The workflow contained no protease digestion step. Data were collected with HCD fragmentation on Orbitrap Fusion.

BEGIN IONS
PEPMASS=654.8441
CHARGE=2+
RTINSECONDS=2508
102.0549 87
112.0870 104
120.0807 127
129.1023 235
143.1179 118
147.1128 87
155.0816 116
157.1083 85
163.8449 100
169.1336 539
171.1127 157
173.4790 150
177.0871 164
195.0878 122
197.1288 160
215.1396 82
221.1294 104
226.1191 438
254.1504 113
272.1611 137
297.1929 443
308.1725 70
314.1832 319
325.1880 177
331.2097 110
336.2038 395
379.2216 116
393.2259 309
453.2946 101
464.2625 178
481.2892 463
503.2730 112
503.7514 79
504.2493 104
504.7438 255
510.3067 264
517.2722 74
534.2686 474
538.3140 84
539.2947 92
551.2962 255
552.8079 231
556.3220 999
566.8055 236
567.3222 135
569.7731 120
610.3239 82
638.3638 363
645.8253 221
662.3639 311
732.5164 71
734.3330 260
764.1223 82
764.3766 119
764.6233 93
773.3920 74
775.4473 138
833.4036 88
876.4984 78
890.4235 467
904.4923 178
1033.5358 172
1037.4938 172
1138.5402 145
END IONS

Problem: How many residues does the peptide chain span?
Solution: It contains 11 residues.

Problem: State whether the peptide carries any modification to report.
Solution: The answer is no.

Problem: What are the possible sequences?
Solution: RTFEKIEEVSA (prob. 0.99)

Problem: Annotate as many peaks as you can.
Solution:
- y2, 177.0871
- b4, 534.2686
- b5, 662.3639
- b6, 775.4473
- b7, 904.4923
- b8, 1033.5358
- b8²⁺, 517.2722
- b9²⁺, 566.8055
- b10²⁺, 610.3239
- b6-H2O²⁺, 379.2216
- a7, 876.4984
- imm E, 102.0549
- imm R-NH3, 112.0870
- imm F, 120.0807

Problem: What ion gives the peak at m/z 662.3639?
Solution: That peak, m/z 662.3639, is b5: the first 5 residues (RTFEK), charge 1+.

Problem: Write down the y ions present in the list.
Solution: y2.

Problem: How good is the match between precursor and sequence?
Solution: With a calculated m/z of 654.8433, the error comes to +1.2 ppm.

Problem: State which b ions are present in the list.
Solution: b4, b5, b6, b7, b8, b9 and b10.